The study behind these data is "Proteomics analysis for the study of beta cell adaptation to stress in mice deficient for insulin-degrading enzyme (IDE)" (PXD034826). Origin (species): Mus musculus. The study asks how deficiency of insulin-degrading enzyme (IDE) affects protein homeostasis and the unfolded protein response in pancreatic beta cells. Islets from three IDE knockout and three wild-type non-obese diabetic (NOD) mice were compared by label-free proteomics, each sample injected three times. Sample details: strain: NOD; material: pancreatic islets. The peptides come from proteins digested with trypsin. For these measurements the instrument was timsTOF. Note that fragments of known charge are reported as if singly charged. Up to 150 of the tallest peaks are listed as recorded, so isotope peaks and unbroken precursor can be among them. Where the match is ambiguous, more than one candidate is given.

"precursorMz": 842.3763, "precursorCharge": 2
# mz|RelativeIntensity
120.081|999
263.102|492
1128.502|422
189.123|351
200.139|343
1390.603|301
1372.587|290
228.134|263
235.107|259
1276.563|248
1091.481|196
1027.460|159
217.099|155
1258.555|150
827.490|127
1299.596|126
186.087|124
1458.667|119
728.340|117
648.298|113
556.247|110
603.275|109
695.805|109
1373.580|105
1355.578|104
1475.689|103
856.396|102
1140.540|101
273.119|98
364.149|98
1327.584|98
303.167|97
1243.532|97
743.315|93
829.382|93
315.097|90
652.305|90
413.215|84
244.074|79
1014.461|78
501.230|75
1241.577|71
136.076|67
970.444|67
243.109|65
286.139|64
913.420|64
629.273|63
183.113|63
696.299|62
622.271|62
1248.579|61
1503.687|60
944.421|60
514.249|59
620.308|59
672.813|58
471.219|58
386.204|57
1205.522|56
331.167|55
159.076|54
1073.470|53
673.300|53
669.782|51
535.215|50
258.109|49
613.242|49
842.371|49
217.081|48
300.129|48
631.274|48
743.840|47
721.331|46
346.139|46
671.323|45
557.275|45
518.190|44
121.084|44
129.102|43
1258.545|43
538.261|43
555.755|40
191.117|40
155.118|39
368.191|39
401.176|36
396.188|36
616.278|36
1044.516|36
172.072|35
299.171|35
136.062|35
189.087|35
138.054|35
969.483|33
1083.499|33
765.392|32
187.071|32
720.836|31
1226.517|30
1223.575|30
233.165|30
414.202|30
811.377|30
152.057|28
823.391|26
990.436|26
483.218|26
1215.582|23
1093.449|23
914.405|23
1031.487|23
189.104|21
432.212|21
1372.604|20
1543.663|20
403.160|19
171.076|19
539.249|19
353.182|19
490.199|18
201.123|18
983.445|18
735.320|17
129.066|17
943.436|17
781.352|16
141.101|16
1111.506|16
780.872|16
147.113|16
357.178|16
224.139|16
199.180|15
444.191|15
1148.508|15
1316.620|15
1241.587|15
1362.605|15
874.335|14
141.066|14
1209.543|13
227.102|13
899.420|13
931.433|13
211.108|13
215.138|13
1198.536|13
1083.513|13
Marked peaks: nothing assigned
Proposed sequence: not identified